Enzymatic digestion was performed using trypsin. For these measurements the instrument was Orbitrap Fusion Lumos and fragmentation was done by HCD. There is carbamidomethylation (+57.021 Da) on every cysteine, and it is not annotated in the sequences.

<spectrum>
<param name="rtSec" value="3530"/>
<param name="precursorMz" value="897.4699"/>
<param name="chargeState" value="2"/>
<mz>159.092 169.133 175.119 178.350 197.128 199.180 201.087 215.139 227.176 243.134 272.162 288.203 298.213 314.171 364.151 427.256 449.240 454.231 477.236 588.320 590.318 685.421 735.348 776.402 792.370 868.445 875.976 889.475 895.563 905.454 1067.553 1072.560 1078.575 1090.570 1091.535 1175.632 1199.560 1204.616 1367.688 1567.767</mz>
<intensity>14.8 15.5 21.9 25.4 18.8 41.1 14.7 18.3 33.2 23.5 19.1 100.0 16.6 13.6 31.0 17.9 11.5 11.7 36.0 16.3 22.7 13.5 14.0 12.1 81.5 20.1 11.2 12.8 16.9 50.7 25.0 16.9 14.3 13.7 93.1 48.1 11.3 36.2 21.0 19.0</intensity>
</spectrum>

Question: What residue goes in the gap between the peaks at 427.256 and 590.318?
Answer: The match is tyrosine (Y): gap 163.062, residue mass 163.063.

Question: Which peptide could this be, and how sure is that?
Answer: IIAEYIWIGGSGMDIR
Reliability: near certain, 99%

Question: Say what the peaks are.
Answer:
m/z 175.119: y1
m/z 288.203: y2
m/z 735.348: y7
m/z 792.370: y8
m/z 905.454: y9
m/z 1091.535: y10
m/z 1204.616: y11
m/z 1367.688: y12
m/z 1567.767: y14
m/z 227.176: b2
m/z 298.213: b3
m/z 427.256: b4
m/z 590.318: b5
m/z 889.475: b7
m/z 199.180: a2
m/z 201.087: int AE
m/z 314.171: int IAE
m/z 364.151: int AEY
m/z 477.236: int IAEY
m/z 159.092: immonium W

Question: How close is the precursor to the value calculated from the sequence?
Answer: m/z (calc) = 897.4664; error = +3.9 ppm.